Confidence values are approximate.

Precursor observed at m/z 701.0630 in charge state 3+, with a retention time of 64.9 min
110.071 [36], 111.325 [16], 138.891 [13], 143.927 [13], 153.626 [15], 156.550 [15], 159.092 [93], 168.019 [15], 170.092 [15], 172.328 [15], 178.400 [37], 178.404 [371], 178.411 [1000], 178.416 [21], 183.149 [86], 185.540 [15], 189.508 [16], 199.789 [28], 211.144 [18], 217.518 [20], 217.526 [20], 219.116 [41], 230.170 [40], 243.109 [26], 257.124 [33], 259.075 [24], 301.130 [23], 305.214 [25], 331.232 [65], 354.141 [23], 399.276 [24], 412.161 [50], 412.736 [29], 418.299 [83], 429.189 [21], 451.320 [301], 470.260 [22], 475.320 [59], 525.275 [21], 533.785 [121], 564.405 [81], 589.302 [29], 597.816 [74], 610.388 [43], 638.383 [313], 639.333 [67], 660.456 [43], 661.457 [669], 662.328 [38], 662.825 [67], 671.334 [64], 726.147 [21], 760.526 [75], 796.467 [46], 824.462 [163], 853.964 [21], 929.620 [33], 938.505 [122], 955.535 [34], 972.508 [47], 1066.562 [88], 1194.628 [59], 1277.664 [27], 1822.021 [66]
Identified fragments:
mz,ion
451.320,y1
564.405,y2
661.457,y3
331.232,y3^2
760.526,y4
418.299,b1
475.320,b2
638.383,b3
824.462,b4
938.505,b5
1066.562,b6
1194.628,b7
1277.664,b8-CH4SO
610.388,a3
796.467,a4
183.149,internal PI-CO
211.144,internal PI
243.109,internal NQ
257.124,internal QQ
301.130,internal WN
429.189,internal WNQ
159.092,immonium W
305.214,cleaved tag
Possible sequences:
  [TMTpro]-LGYWNQQM[Oxidation]VPIK[TMTpro], 0.99
Intensity explained: 48%
Bonds covered: 11 of 11
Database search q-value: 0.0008

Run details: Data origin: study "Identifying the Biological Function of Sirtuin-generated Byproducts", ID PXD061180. Taxonomy: Homo sapiens. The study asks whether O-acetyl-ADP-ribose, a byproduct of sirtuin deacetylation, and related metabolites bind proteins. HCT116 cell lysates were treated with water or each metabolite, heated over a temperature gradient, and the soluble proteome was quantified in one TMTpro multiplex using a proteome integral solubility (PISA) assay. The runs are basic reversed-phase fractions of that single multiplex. The sample: strain: HCT116; material: cell lysate; extract: soluble fraction after 48-58 °C heat gradient; multiplexed treatments: water control, O-acetyl-ADP-ribose, ADP-ribose, nicotinamide, NAD, AMP (1 mM each). The proteins were cleaved with trypsin. Peptides were fragmented with HCD and the spectra were recorded on Orbitrap Fusion Lumos.